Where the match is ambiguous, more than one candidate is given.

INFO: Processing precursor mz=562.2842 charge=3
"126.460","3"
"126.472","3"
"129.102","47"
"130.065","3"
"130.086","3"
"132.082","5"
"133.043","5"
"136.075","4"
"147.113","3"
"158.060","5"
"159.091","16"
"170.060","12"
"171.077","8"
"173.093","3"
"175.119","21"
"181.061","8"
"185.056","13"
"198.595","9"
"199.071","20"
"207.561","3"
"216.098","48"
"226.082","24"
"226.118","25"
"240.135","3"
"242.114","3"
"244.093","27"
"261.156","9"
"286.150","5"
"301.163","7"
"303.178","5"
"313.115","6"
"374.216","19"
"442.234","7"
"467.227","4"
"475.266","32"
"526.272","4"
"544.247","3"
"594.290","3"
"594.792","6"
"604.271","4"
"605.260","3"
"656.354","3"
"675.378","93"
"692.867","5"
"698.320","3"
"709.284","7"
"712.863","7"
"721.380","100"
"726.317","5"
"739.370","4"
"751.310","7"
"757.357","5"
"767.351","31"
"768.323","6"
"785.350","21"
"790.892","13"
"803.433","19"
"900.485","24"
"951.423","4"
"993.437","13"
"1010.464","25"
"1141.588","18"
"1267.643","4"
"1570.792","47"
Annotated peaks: [(173.093, "internal TA"), (175.119, "y1+"), (216.098, "a2+"), (226.082, "b2-H2O+"), (226.118, "internal PQ"), (242.114, "internal PGS"), (244.093, "b2+"), (286.150, "y2-NH3+"), (301.163, "internal GSR"), (303.178, "y2+"), (374.216, "y3+"), (442.234, "y8-NH3++"), (467.227, "internal PGSPQ"), (475.266, "y4+"), (544.247, "b5+"), (675.378, "y6+"), (692.867, "y13++"), (698.320, "b7+"), (712.863, "y14-NH3++"), (721.380, "y14++"), (757.357, "a8+"), (768.323, "b8-NH3+"), (785.350, "b8+"), (803.433, "y7+"), (900.485, "y8+"), (993.437, "b10-NH3+"), (1010.464, "b10+"), (1141.588, "y11+"), (1570.792, "y15+")]
Leading candidate: NEGSRPGSPQLSTAQR
Certainty: near certain, 99%
Modified residues: none; Formula: C67H113N25O26; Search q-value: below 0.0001; Measured neutral mass: 1683.831 Da; Order not fixed by the main ion series: S4-R5, P6-G7, L11-S12

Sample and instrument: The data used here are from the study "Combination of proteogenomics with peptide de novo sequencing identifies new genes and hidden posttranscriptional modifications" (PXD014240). The sample was prepared from Sordaria macrospora. Recorded for this sample: strain: R19027 (wild type); genotype: wild type; genome: PRJNA391581; material: mycelium; time: 7 days; medium: BMM liquid medium; method: trypsin digestion, pH 8. Peptides were produced with trypsin as the protease.